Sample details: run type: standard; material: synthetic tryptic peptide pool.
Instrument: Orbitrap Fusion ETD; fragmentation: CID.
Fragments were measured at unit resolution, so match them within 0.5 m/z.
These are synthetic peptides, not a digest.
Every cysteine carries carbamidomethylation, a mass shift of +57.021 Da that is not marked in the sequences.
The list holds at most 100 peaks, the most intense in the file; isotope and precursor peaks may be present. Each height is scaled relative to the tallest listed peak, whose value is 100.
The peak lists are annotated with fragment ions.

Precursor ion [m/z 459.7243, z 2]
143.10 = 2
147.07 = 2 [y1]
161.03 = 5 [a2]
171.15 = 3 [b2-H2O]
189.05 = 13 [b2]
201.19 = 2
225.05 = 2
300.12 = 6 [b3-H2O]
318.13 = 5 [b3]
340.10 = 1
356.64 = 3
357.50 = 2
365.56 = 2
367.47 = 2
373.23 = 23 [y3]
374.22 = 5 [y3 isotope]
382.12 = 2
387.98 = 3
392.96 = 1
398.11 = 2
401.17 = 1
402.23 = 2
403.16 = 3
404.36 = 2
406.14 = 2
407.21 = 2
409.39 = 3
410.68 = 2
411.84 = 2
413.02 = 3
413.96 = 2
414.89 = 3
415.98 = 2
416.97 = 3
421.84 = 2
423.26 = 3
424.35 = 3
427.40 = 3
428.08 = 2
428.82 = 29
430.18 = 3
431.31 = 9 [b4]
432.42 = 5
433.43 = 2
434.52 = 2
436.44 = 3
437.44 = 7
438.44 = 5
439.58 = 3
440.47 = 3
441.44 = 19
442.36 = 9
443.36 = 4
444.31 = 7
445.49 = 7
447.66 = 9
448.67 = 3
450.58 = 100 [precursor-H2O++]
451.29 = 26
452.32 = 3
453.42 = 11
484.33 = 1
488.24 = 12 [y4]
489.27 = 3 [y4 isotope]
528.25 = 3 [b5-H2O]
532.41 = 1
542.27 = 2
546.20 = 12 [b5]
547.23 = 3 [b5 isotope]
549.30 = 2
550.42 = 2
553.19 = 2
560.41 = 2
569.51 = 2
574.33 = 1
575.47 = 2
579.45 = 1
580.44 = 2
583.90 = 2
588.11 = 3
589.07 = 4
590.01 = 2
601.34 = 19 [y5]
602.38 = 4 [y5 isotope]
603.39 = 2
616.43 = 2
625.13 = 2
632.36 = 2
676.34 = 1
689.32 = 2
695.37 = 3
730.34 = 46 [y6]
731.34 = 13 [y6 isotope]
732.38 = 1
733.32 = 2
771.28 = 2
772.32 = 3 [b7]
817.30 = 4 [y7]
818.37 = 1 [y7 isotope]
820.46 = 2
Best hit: TSELDPEK (99%)
Precursor error: -0.2 ppm
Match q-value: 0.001
Termini: one end was not made by the enzyme
Stretches of unproven order: P6-E7